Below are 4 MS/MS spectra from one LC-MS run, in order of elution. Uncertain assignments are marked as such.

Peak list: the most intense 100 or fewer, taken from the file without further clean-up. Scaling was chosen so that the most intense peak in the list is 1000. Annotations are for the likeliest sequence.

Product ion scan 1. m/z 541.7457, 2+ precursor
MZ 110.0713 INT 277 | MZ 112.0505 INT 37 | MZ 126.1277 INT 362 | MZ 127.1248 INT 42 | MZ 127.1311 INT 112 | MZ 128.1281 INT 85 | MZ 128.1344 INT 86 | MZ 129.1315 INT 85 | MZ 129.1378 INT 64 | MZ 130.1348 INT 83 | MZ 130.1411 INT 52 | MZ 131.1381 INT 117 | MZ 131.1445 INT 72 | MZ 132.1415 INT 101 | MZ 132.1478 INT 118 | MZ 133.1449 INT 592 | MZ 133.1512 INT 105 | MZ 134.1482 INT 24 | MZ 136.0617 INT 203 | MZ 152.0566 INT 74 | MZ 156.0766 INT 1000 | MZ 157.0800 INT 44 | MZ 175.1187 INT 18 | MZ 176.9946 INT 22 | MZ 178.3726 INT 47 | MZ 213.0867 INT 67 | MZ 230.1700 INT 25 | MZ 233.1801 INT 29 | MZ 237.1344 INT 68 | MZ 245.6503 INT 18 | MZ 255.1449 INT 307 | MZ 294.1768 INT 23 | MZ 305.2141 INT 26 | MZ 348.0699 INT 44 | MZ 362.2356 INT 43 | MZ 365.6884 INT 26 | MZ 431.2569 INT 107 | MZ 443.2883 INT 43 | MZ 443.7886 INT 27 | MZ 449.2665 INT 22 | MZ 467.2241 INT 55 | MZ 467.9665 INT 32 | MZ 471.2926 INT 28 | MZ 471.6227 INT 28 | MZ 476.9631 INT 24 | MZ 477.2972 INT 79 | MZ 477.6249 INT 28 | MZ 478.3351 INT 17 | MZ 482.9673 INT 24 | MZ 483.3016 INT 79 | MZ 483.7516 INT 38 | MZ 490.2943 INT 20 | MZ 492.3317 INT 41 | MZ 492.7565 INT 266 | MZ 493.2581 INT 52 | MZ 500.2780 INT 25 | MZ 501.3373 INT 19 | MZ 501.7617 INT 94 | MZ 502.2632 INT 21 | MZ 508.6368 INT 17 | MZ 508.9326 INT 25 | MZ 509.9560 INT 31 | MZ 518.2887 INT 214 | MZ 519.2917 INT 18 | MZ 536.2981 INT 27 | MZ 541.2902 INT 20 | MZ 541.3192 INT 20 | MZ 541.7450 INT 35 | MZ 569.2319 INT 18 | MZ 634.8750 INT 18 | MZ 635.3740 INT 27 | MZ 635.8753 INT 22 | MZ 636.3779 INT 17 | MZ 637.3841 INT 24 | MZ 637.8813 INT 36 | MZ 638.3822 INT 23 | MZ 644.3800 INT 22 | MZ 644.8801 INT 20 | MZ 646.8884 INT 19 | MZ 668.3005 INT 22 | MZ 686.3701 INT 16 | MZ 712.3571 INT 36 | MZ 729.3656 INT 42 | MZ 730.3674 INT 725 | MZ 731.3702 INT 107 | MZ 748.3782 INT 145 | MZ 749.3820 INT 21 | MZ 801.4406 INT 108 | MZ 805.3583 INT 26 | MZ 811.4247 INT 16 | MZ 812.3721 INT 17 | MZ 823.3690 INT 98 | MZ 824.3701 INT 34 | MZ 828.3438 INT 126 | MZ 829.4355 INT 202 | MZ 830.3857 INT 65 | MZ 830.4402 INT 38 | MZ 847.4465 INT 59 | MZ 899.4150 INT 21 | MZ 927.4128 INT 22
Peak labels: y1 +H = 156.0766, y2 +V = 255.1449, y4 +PD = 467.2241, b1 +[+304.2071]-G = 362.2356, b2 +S = 449.2665, b5 +S[+79.9663]PD = 828.3438, b6 +V = 927.4128, y2-H2O = 237.1344, b2-H2O = 431.2569, b3-H3PO4 = 518.2887, b5-H3PO4 = 730.3674, b6-H3PO4 = 829.4355, a6 = 899.4150, parent-H3PO4++ = 492.7565, parent++ = 541.7450, int. PD = 213.0867, H immonium = 110.0713, cleaved tag = 305.2141, tag reporter = 126.1277, tag reporter = 127.1248, tag reporter = 127.1311, tag reporter = 128.1281, tag reporter = 128.1344, tag reporter = 129.1315, tag reporter = 129.1378, tag reporter = 130.1348, tag reporter = 130.1411, tag reporter = 131.1381, tag reporter = 131.1445, tag reporter = 132.1415, tag reporter = 132.1478, tag reporter = 133.1449, tag reporter = 133.1512, tag reporter = 134.1482, y1 13C = 157.0800, parent-H3PO4++ 13C = 493.2581, b3-H3PO4 13C = 519.2917, b5-H3PO4 13C = 731.3702, b6-H3PO4 13C = 830.4402
Proposed peptides:
* [+304.2071]-GSS[+79.9663]PDVH | probable
Modified residues: a TMTpro tag on the N-terminus and phosphorylation on S3 | Formula: C36[13C]7H69N10[15N]2O18P | Calculated mass: 1081.4766 Da | Cleavage: one end was not made by the enzyme

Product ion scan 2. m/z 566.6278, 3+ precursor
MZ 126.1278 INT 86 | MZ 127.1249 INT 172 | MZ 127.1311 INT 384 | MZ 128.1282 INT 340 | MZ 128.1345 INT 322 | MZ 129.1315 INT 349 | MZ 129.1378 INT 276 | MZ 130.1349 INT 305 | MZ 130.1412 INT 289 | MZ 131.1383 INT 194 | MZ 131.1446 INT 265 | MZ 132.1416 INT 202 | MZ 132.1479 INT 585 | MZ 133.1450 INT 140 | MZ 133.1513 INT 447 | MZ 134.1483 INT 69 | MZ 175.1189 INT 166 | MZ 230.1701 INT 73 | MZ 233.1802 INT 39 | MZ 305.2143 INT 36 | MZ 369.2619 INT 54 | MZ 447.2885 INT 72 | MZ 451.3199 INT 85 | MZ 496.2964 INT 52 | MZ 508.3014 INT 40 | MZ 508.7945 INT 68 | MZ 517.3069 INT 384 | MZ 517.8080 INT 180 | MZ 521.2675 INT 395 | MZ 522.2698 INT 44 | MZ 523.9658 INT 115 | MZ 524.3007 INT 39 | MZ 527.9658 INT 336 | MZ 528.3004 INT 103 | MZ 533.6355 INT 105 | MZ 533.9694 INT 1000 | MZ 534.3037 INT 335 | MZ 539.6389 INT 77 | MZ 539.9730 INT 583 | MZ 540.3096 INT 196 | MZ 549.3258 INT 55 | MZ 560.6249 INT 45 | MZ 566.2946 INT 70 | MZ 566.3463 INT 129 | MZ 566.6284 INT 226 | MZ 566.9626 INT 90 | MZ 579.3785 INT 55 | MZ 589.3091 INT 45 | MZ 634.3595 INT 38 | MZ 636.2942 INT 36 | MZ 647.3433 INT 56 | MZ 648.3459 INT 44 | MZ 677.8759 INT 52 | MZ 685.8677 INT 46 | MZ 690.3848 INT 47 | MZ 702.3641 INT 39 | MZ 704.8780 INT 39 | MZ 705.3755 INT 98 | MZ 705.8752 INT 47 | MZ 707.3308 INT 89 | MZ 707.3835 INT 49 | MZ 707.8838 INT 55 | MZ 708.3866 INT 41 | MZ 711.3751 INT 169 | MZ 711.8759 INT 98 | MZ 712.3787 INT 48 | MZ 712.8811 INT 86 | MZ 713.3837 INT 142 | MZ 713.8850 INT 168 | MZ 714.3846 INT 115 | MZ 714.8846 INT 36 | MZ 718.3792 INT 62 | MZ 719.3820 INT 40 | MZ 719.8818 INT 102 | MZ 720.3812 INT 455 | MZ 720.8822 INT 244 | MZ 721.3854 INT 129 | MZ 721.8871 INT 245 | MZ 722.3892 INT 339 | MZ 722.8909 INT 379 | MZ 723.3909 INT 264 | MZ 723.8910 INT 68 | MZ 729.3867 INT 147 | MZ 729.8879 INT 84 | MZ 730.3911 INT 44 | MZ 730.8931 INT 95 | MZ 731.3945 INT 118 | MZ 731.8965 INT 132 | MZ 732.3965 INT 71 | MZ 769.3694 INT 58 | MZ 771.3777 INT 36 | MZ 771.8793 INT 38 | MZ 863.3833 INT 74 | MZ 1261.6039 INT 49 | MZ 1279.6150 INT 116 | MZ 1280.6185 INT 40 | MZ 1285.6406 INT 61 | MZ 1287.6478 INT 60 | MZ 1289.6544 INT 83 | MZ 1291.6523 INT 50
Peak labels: y1 +R = 175.1189, y5 = 521.2675, y6 +D = 636.2942, y7 +A = 707.3308, b1++ +[+304.2071]-K[+304.2071] = 369.2619, b5++ = 589.3091, y9-H3PO4 = 863.3833, b3-H3PO4++ = 447.2885, b7-H3PO4++ = 634.3595, b8-H3PO4++ = 677.8759, parent-H3PO4+++ = 533.9694, parent-H2O+++ = 560.6249, parent+++ = 566.6284, cleaved tag = 305.2143, tag reporter = 126.1278, tag reporter = 127.1249, tag reporter = 127.1311, tag reporter = 128.1282, tag reporter = 128.1345, tag reporter = 129.1315, tag reporter = 129.1378, tag reporter = 130.1349, tag reporter = 130.1412, tag reporter = 131.1383, tag reporter = 131.1446, tag reporter = 132.1416, tag reporter = 132.1479, tag reporter = 133.1450, tag reporter = 133.1513, tag reporter = 134.1483, y5 13C = 522.2698, parent-H3PO4+++ 13C = 534.3037, parent+++ 13C = 566.9626
Proposed peptides:
* [+304.2071]-K[+304.2071]SS[+79.9663]ADSTSAR | probable
* [+304.2071]-K[+304.2071]S[+79.9663]SADSTSAR | outside chance
The site of the modification is ambiguous.
Modified residues: a TMTpro tag on the N-terminus, a TMTpro tag on K1 and phosphorylation on S3 | Formula: C54[13C]14H119N16[15N]4O27P | Calculated mass: 1696.8642 Da

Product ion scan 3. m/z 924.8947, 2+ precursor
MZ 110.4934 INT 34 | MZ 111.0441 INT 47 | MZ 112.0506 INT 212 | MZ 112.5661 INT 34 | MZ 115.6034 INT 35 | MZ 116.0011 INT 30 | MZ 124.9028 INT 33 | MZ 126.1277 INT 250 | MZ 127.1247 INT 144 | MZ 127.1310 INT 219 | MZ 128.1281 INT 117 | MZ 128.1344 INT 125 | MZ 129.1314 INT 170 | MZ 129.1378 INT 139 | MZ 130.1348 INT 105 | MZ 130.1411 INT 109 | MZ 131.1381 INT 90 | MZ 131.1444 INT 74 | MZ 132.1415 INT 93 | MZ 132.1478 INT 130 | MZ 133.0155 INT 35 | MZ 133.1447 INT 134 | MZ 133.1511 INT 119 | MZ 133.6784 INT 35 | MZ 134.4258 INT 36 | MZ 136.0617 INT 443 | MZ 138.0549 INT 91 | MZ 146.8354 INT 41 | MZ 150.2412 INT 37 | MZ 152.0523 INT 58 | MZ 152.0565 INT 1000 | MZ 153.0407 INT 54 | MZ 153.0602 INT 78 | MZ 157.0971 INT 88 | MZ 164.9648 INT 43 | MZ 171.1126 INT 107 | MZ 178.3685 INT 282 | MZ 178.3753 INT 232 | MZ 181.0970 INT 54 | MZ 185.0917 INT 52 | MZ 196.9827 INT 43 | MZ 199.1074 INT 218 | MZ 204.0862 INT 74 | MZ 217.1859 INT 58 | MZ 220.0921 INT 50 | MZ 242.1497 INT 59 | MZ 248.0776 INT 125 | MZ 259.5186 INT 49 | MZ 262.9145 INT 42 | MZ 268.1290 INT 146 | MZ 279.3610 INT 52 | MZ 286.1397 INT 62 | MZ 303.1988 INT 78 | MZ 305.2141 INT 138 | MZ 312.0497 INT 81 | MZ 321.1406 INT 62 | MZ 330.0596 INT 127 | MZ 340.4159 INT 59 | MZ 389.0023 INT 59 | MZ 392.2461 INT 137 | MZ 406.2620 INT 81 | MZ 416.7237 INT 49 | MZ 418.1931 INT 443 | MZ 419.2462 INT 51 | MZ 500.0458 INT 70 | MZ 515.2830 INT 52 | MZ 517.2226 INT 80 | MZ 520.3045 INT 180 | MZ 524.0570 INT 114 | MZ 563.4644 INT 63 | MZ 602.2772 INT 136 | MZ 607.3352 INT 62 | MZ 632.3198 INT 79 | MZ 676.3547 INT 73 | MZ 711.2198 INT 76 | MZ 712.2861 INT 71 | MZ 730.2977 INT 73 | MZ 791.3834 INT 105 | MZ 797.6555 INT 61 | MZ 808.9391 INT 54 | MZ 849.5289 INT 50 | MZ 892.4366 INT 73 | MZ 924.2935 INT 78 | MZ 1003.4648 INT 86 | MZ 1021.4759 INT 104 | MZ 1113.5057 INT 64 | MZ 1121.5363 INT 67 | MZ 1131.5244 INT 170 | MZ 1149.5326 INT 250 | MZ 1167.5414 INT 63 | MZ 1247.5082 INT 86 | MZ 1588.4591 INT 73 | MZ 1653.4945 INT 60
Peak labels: y3 +SGG = 220.0921, y4 +T = 321.1406, y5 +P = 418.1931, y7 +PS = 602.2772, b1 +[+304.2071]-S = 392.2461, b2 +Q = 520.3045, b3 +S = 607.3352, b8 = 1247.5082, b4-H3PO4 = 676.3547, b5-H3PO4 = 791.3834, b6-H3PO4 = 892.4366, b7-H3PO4 = 1021.4759, b8-H3PO4 = 1149.5326, int. SPT-H2O = 268.1290, int. SPT = 286.1397, cleaved tag = 305.2141, tag reporter = 126.1277, tag reporter = 127.1247, tag reporter = 127.1310, tag reporter = 128.1281, tag reporter = 128.1344, tag reporter = 129.1314, tag reporter = 129.1378, tag reporter = 130.1348, tag reporter = 130.1411, tag reporter = 131.1381, tag reporter = 131.1444, tag reporter = 132.1415, tag reporter = 132.1478, tag reporter = 133.1447, tag reporter = 133.1511
Proposed peptides:
* [+304.2071]-SQSS[+79.9663]DTEQPSPTSGG | uncertain
* [+304.2071]-SQSSDT[+79.9663]EQPSPTSGG | uncertain
The site of the modification is ambiguous.

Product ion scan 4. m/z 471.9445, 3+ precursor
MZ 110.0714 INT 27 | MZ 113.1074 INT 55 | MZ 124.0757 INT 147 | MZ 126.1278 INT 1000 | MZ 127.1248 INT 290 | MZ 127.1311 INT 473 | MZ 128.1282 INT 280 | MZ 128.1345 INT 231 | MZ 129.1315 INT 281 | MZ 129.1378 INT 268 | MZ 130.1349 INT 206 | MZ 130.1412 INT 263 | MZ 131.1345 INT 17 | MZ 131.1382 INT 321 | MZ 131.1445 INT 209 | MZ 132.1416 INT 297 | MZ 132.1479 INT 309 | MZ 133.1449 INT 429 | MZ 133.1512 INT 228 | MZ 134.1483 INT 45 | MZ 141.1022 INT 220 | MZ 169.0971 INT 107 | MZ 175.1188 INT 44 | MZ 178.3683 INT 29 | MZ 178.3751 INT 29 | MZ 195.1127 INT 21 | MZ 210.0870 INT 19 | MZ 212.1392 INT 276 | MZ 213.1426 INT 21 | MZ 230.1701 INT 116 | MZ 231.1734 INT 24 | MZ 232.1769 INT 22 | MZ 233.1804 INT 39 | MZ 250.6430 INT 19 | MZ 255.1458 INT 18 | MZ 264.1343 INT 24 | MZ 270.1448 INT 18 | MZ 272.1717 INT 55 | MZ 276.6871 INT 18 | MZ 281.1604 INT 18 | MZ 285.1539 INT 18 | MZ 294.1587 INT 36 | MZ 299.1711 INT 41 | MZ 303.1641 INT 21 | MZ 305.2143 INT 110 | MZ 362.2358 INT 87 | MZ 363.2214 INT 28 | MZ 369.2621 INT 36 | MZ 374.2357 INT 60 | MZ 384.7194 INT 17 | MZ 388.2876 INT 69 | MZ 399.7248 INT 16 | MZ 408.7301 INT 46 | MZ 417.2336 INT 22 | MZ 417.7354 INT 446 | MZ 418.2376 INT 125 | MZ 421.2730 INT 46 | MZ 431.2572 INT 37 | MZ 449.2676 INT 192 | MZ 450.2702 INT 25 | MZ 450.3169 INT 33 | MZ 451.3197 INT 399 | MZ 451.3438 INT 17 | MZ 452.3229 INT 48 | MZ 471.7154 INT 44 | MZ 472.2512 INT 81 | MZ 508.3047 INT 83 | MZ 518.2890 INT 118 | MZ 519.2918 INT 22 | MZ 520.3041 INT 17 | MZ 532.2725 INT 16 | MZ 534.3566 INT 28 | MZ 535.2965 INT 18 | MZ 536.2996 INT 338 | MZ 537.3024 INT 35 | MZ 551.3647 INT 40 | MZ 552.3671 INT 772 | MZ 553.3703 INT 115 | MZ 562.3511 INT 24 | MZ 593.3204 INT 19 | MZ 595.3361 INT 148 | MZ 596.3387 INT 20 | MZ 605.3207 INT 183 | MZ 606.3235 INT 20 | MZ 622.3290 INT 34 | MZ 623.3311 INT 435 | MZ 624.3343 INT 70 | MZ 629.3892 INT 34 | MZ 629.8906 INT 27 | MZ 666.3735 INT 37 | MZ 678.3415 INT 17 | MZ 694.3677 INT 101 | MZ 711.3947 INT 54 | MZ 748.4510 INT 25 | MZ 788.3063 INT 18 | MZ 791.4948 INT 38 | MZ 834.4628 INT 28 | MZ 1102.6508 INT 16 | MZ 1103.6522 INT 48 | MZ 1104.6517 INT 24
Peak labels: no ion series assigned
Proposed peptides: none found

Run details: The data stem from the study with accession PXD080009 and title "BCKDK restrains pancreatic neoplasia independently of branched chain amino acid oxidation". Sample species: Mus musculus. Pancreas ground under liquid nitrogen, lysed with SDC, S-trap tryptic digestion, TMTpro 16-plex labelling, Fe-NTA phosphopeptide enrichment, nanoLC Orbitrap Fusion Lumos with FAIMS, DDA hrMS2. Conditions of this sample: material: pancreas tissue; extract: phosphopeptide enrichment (Fe-NTA). Protein cleavage by trypsin. Fragment spectra were generated by HCD and measured on Orbitrap Fusion Lumos.